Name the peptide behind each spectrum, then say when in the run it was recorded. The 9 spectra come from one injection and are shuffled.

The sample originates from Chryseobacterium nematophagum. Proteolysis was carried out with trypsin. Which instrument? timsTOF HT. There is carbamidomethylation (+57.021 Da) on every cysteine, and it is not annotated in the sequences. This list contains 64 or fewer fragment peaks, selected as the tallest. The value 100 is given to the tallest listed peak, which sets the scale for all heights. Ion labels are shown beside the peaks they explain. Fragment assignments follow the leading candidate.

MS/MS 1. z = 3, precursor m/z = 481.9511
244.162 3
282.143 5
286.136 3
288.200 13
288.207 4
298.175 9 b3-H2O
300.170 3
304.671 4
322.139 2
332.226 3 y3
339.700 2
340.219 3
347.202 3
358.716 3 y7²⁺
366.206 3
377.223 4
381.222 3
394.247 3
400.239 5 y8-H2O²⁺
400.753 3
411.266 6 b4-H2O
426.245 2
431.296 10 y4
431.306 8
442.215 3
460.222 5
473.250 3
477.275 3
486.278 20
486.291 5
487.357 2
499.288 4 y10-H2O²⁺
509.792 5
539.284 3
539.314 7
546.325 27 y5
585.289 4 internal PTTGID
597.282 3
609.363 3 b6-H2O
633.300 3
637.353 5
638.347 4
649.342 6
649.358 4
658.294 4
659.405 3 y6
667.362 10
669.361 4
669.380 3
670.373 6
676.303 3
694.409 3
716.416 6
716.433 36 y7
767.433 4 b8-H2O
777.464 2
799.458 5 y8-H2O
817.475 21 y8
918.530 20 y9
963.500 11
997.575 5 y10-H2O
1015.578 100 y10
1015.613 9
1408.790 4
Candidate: TLTLPTTGIDVGKK (prob. 99%)
Retention time: 37.1 min

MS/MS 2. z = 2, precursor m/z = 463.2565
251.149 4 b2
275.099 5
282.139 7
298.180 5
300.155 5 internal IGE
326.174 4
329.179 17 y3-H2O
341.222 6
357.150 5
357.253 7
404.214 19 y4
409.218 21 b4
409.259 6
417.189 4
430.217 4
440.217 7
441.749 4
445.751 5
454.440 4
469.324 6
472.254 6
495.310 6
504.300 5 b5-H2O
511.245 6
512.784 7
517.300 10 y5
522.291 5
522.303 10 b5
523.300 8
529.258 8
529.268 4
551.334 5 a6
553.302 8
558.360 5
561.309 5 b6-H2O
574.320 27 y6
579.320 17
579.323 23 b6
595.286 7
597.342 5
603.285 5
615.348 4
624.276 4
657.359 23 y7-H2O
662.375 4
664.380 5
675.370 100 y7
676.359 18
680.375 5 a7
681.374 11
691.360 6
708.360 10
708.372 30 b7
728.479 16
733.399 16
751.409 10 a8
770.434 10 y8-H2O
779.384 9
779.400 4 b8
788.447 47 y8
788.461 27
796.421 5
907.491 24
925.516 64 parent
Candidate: HLTGIGEAK (prob. 99%)
Retention time: 19.1 min

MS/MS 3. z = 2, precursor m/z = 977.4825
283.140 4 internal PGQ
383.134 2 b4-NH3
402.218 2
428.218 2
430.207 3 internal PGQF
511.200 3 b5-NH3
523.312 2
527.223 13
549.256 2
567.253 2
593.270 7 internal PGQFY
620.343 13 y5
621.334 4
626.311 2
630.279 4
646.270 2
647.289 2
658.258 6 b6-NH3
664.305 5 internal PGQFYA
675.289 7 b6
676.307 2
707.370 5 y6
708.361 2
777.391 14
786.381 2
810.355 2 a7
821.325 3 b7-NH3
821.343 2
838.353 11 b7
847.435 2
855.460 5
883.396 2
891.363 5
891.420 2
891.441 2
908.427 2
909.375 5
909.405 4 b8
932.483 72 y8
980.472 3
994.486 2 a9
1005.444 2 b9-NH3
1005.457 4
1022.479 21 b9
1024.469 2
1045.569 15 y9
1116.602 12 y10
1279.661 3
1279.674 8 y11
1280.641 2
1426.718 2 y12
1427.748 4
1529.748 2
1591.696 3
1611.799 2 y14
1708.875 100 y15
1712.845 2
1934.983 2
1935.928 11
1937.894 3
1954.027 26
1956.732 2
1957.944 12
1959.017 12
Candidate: MNPGQFYALPQSPQTFK (prob. 99%)
Retention time: 45.2 min

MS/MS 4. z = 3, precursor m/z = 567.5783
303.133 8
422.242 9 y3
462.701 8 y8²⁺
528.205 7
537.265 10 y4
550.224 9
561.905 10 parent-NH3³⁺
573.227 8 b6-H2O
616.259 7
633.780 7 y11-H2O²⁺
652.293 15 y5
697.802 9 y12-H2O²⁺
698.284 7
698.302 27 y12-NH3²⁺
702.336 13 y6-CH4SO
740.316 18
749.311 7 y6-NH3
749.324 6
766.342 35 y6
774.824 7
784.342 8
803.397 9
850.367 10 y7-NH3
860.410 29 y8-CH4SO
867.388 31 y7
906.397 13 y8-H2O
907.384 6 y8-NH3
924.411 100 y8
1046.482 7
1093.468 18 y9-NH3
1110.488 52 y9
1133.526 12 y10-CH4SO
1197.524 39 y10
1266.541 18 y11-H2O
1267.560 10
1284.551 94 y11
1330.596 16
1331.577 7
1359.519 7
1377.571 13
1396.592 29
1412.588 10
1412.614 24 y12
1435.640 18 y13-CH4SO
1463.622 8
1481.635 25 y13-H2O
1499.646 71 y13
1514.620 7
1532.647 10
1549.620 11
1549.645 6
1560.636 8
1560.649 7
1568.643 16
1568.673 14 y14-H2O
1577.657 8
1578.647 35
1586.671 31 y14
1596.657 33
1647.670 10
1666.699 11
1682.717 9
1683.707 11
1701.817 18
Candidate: NSSQSSWGTNDDM(+15.99)KK (prob. 99%)
Retention time: 17.7 min

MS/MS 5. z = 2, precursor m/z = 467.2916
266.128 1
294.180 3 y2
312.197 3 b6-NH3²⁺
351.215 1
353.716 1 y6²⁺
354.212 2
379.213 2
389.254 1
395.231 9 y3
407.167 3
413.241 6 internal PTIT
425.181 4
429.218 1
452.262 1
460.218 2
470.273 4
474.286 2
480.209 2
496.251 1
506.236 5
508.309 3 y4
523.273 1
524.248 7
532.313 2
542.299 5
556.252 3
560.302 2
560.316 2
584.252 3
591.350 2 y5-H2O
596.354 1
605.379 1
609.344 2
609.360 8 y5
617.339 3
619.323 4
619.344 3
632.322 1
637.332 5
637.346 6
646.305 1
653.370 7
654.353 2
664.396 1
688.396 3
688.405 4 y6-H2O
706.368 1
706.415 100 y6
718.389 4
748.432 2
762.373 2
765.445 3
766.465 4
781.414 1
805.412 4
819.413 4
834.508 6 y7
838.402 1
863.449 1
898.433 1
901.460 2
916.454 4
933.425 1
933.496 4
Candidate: VKPTITFK (prob. 99%)
Retention time: 26.3 min

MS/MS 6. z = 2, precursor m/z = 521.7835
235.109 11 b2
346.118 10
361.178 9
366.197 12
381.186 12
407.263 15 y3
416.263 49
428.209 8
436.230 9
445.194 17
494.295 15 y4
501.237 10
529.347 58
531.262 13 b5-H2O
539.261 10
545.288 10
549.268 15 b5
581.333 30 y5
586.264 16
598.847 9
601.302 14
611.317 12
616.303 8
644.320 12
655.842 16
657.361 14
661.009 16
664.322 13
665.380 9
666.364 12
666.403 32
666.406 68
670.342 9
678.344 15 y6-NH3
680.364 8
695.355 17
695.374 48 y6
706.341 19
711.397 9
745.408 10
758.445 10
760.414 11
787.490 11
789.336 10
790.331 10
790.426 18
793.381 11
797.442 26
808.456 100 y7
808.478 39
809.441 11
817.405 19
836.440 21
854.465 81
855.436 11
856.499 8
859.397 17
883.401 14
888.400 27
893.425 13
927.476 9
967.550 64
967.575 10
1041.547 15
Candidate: SFLNSSFIK (prob. 99%)
Retention time: 42.1 min

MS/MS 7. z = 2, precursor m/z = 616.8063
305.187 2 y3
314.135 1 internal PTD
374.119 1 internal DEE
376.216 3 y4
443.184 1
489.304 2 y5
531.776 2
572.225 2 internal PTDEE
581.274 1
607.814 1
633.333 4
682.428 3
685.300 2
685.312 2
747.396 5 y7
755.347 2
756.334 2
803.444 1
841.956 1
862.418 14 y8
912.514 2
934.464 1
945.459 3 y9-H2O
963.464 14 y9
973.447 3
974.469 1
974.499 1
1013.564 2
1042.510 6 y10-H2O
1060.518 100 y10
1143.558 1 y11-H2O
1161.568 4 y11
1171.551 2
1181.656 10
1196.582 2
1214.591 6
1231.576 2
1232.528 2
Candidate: ATPTDEEIATGK (prob. 99%)
Retention time: 22.3 min

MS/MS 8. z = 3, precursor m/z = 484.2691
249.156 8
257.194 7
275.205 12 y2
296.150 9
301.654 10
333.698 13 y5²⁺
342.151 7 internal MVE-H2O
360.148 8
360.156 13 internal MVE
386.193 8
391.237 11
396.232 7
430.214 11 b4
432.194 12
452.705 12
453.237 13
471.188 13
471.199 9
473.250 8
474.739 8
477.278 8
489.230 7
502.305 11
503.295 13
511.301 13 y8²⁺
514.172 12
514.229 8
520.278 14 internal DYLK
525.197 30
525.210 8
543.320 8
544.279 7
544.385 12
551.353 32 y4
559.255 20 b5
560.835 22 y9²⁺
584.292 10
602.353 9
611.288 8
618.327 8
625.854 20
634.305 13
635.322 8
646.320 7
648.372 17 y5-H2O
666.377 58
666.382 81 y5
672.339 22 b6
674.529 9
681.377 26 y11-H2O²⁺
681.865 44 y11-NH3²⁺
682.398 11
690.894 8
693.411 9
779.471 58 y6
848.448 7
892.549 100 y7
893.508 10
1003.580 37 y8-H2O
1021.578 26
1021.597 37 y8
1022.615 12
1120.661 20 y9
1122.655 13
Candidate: AQMVELIDYLKK (prob. 99%)
Retention time: 46.1 min

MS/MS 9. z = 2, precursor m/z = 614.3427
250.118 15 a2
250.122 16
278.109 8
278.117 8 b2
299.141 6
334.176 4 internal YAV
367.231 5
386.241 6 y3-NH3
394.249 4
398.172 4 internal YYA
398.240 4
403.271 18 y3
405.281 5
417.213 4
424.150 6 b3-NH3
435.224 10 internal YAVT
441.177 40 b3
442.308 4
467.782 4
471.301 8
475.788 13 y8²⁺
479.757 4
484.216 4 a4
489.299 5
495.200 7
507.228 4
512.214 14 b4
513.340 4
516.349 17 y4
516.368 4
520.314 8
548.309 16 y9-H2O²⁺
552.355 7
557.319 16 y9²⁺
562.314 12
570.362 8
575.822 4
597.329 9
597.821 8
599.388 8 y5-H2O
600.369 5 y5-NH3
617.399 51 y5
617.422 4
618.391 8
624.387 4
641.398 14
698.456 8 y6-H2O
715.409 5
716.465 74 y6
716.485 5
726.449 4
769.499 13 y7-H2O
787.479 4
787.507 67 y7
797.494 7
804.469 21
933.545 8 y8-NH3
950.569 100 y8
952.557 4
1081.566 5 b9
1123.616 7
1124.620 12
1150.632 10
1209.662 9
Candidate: NYYAVTLKQK (prob. 99%)
Retention time: 25.7 min